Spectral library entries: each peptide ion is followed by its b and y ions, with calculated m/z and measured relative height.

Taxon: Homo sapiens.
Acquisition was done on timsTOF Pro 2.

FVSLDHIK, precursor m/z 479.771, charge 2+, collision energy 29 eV
260.197 354 y2
334.176 128 b3
397.256 273 y3
512.283 243 y4
562.287 201 b5
625.367 166 y5
712.399 999 y6
811.467 213 y7
812.430 90 b7

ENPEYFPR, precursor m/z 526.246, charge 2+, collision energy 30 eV
272.172 412 y2
419.240 341 y3
582.303 571 y4
711.346 619 y5
808.399 999 y6
922.442 278 y7

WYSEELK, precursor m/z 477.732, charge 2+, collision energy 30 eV
260.197 484 y2
350.150 562 b2
389.239 226 y3
518.282 242 y4
605.314 999 y5
768.377 648 y6